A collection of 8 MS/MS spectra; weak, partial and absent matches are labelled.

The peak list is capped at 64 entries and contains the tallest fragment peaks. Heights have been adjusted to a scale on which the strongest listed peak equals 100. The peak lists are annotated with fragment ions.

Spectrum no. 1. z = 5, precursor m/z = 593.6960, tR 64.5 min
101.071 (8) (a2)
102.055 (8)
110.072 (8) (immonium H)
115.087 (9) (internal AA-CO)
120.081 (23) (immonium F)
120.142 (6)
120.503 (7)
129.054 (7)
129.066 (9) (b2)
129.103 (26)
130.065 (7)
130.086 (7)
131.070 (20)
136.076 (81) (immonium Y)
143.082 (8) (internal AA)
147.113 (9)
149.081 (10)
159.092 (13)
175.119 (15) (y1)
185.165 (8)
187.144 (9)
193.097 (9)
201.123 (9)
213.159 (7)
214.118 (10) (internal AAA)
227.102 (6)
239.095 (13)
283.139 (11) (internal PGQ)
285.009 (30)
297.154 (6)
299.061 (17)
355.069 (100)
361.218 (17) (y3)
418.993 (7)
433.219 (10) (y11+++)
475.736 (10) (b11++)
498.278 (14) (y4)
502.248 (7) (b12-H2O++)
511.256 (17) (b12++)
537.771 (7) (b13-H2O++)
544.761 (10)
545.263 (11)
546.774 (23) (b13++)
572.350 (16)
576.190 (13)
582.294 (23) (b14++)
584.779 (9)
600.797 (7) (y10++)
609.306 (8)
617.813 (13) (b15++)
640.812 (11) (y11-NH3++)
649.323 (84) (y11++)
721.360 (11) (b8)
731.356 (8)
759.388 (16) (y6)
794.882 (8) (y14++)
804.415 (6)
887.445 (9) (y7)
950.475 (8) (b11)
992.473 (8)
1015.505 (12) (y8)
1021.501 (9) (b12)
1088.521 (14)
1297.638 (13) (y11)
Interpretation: AGGDLGHLASAAAAAAAAGYPGQQQNFHSVR
Assignment confidence: secure, 99%
Modifications: none
Molecular formula: C127H194N42O41
Calculated monoisotopic mass: 2963.4387 Da
Explained intensity: 54%
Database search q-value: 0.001
Organism: Homo sapiens
Termini: one end was not made by the enzyme

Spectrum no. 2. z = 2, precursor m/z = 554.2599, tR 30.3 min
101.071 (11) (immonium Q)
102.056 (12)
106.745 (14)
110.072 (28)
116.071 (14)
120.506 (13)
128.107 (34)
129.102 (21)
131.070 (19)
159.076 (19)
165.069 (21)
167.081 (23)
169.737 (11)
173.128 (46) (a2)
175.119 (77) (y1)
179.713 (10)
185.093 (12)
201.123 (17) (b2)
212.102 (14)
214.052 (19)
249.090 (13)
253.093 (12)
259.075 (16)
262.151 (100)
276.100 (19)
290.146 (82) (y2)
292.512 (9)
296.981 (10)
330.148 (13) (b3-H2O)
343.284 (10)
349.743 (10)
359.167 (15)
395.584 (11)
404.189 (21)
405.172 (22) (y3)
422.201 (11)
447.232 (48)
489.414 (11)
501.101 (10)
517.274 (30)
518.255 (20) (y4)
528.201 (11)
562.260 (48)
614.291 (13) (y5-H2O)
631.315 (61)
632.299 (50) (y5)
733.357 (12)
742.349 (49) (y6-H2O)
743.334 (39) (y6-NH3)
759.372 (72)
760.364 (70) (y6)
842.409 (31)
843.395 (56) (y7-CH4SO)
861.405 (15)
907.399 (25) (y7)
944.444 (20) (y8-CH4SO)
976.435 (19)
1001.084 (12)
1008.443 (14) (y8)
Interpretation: VTM[Oxidation]QNLN[Deamidated]DR
Assignment confidence: favoured, 70%
Other candidates: VTM[Oxidation]QN[Deamidated]LNDR, outside chance, 15%; VTM[Oxidation]Q[Deamidated]NLNDR, outside chance, 10%
The site of the modification is ambiguous.

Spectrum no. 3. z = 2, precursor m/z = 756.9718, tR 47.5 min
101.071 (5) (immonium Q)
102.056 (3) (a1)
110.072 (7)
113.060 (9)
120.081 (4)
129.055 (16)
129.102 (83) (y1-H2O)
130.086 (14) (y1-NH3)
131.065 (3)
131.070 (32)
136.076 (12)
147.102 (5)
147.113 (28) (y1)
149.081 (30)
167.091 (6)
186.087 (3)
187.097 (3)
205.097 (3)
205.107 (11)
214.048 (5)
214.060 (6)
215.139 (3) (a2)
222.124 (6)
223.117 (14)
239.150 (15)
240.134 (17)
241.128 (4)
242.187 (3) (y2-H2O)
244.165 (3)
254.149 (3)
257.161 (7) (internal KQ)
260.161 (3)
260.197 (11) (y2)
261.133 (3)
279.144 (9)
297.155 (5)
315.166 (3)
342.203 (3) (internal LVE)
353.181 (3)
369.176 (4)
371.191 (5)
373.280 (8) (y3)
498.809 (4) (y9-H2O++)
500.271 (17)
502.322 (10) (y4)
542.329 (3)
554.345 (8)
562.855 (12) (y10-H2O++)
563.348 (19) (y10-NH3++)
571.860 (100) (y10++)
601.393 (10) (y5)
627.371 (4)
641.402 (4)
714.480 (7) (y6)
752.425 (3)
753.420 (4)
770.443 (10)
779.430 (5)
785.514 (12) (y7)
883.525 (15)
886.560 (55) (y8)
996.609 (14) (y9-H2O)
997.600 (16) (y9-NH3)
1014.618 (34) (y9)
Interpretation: Q[Deamidated]IKKQTALVELLK
Assignment confidence: secure, 98%
Modifications: deamidation on Q1
Molecular formula: C69H125N17O20
Calculated monoisotopic mass: 1511.9287 Da
Explained intensity: 59%
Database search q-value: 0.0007
Organism: Bos taurus

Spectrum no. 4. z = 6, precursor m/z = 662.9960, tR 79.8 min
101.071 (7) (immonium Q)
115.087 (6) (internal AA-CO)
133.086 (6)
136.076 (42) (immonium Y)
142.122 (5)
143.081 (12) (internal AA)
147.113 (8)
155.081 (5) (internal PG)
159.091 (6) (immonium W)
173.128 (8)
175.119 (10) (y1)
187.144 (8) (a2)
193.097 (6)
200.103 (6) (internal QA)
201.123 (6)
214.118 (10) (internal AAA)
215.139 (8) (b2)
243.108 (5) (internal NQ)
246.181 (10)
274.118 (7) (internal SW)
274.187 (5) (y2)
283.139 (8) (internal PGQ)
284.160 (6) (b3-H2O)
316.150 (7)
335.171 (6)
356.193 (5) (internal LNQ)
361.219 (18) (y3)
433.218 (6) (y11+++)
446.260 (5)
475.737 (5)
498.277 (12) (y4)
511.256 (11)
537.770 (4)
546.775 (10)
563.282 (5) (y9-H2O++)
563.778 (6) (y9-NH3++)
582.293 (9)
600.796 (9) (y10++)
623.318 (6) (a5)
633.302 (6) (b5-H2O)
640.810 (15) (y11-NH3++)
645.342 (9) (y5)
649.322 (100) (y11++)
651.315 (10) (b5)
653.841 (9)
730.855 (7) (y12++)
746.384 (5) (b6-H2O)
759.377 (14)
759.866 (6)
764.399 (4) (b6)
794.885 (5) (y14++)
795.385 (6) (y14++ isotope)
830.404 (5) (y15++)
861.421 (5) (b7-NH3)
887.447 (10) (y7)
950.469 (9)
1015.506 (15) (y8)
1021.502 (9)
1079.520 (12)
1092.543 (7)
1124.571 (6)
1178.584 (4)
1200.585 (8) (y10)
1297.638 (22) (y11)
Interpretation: LTSWYLNQAGGDLGHLASAAAAAAAAGYPGQQQNFHSVR picked at isotope +3
Assignment confidence: favoured, 70%
Other candidates: LTSWYLN[Deamidated]QAGGDLGHLASAAAAAAAAGYPGQQQNFHSVR picked at isotope +2, outside chance, 10%; none of these, outside chance, 20%
The 1 Da shift has two readings: isotope or deamidation.
Organism: Homo sapiens

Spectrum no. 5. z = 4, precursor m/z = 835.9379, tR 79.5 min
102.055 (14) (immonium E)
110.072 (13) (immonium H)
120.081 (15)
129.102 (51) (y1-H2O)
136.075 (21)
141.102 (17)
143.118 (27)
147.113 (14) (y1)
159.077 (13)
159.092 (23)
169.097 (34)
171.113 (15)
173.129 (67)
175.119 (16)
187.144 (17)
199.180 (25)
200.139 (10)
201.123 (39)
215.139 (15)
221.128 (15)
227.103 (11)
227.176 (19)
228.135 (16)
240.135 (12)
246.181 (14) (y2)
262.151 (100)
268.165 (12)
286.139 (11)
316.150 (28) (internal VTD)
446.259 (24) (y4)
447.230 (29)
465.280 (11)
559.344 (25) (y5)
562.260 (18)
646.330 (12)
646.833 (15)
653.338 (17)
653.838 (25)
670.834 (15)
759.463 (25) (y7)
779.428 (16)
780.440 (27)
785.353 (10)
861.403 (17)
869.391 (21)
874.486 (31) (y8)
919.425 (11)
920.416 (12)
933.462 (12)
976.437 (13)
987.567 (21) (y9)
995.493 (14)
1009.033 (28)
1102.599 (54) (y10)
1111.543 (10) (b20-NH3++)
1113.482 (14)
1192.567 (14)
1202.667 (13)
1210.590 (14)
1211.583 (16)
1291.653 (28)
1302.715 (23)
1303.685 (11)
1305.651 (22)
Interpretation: IHQSVTDTNVILSMDNSRNLDLDSIIAEVK
Assignment confidence: probable, 90%
Modifications: none
Molecular formula: C141H238N40O51S
Calculated monoisotopic mass: 3339.6980 Da
Explained intensity: 24%
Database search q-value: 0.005
Organism: Homo sapiens
Termini: one end was not made by the enzyme

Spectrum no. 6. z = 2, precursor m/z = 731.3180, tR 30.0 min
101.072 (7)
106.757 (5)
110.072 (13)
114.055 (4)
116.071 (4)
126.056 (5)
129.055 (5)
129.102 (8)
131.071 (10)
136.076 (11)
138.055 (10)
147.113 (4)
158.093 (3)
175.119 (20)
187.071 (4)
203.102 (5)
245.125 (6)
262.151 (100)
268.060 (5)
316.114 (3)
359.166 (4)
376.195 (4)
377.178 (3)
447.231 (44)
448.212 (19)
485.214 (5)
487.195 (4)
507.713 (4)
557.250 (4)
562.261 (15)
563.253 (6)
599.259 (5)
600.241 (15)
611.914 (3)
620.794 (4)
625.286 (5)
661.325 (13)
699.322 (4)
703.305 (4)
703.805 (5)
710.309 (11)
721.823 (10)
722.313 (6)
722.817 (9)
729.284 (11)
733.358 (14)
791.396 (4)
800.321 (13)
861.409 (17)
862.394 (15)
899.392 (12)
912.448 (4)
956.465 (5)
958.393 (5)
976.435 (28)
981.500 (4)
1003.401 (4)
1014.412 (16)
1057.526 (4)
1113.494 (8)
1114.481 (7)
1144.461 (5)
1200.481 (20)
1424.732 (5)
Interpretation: unassigned

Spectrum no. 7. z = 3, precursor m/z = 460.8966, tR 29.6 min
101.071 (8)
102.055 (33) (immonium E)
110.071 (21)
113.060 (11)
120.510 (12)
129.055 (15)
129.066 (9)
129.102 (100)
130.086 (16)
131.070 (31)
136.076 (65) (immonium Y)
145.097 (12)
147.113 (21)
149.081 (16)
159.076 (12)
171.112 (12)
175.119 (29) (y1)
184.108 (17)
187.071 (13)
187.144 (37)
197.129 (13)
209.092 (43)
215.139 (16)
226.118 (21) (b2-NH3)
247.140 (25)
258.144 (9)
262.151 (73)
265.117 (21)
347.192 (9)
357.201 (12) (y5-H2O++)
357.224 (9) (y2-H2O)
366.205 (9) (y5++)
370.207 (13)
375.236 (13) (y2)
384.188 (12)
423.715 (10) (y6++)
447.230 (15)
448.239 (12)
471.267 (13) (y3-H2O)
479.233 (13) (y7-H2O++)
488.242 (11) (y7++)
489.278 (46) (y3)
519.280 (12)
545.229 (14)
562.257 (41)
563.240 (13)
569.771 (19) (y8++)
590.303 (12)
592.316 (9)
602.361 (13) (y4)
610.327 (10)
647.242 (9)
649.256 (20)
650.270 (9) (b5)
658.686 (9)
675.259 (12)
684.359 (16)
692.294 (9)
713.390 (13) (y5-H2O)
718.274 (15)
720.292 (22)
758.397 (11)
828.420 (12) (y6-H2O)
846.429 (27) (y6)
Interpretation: NKYEDEINK[Lactyl]R
Assignment confidence: uncertain, 40%
Other candidates: none of these, uncertain, 60%

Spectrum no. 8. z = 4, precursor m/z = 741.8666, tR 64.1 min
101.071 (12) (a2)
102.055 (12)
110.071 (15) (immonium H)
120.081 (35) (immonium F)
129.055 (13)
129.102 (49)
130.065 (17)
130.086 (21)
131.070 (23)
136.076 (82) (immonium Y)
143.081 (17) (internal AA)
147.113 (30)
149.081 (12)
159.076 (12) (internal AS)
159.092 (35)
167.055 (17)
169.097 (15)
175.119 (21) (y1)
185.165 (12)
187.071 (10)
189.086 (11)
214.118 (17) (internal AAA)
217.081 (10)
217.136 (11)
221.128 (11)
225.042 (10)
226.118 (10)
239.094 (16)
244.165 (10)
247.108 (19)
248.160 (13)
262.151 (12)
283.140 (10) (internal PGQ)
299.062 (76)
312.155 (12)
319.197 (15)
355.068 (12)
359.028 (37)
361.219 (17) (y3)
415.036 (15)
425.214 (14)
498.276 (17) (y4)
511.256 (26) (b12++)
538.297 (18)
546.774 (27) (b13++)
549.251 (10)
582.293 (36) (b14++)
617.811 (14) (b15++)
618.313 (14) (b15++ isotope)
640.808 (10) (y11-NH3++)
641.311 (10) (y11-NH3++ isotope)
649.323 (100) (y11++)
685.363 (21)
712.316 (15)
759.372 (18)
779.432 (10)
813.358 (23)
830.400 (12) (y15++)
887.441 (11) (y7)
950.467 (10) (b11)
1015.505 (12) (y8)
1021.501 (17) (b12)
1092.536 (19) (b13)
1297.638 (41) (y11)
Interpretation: AGGDLGHLASAAAAAAAAGYPGQQQNFHSVR
Assignment confidence: probable, 90%
Modifications: none
Molecular formula: C127H194N42O41
Calculated monoisotopic mass: 2963.4387 Da
Explained intensity: 47%
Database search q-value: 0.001
Organism: Homo sapiens
Termini: one end was not made by the enzyme

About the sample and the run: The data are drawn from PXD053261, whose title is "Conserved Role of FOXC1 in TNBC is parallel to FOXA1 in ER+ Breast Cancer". The sample was sourced from Homo sapiens. RIME pull-down of endogenous FOXC1 interactors in two triple-negative breast cancer cell lines (BT-549 and Hs578t), compared with matched IgG negative controls, to identify FOXC1 cofactors. Two biological replicates per antibody and cell line. Digestion was done with trypsin. Instrument used: Q Exactive HF. Fragmentation used: HCD.